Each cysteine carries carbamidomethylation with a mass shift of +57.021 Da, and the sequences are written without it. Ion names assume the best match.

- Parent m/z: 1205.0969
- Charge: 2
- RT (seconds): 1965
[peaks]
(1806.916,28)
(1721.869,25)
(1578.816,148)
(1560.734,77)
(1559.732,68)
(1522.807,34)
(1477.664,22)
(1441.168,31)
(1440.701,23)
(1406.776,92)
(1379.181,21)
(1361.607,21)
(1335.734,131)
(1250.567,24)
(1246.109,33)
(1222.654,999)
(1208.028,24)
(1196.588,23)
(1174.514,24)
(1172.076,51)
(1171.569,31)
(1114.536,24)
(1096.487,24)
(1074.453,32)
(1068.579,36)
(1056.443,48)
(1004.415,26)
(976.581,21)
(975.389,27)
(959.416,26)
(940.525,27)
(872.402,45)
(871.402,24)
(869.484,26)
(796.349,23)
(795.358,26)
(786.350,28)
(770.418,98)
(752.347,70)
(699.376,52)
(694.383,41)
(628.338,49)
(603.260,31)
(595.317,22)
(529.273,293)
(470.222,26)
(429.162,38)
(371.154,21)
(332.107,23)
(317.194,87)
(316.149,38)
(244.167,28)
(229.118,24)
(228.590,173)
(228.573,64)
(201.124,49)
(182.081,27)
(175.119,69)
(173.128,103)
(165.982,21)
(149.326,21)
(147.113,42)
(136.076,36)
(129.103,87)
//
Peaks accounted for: 1222.65 is y14; 529.27 is y5; 1578.82 is y18; 1335.73 is y15; 770.42 is y8; 1406.78 is y16; 317.19 is y3; 175.12 is y1; 699.38 is y7; 201.12 is a2; 628.34 is y6; 1056.44 is b11-H2O; 316.15 is b3; 1068.58 is y12; 1074.45 is b11; 603.26 is b6; 1806.92 is y20; 940.53 is y10; 470.22 is b5-H2O; 869.48 is y9; 229.12 is b2; 1196.59 is precursor-NH3(2+)
Best hit: VESTADDLGDALPGGAAVAAVPDAAR (0.99)
Molecular formula: C101H165N29O39; Precursor error: -1.1 ppm; Bonds covered: 16 of 25; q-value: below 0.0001; Organism: Homo sapiens; Order not fixed by the main ion series: V1-E2, T4-D6, D7-L8, G9-D10, P13-G14, G15-A16, P22-D23

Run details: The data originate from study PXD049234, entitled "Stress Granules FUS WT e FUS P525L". The sample was sourced from Homo sapiens. Sample conditions: material: stress granule immunoprecipitate; genotype: FUS P525L; treatment: anti-GFP pull-down (GFP-G3BP1); stress: sodium arsenite 0.5 mM. The peptides result from digestion with trypsin. Instrument = Orbitrap Exploris 480; fragmentation = HCD.